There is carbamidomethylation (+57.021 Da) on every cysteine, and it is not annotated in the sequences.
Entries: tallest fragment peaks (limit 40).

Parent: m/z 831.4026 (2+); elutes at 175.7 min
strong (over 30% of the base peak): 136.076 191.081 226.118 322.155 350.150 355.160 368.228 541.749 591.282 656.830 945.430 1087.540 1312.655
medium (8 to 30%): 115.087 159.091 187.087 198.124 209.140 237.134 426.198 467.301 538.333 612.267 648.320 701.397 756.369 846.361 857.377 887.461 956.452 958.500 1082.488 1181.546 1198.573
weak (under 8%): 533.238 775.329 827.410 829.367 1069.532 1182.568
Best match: YWPQEAGEYAVHVL
Est. probability: 99%
Close rivals: none in contention
Explained intensity: 65%
Protein match: Filamin-A (FLNA, P21333)
Protein positions: 635-648
Species: Homo sapiens
Order not shown by the fragments: Y1-W2, P3-Q4, G7-E8, H12-L14
Explained peaks: 136.076 = immonium Y, 159.091 = immonium W, 198.124 = int PQ-CO, 209.140 = int VH-CO, 226.118 = int PQ, 237.134 = int VH, 322.155 = a2, 350.150 = b2, 355.160 = int PQE, 368.228 = y3, 426.198 = int PQEA, 467.301 = y4, 538.333 = y5, 648.320 = y12-NH3^2, 656.830 = y12^2, 701.397 = y6, 887.461 = y8, 958.500 = y9, 1069.532 = y10-H2O, 1087.540 = y10, 1198.573 = y11-NH3, 1312.655 = y12

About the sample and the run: organism=Homo sapiens. Recorded for this sample: material: peripheral blood mononuclear cell nuclear extract; treatment: none (nuclear proteome); extract: nuclear extract, FASP digest; method: label-free, SAX fractionation; fraction: SAX pH 3. Fragment ions were generated by HCD.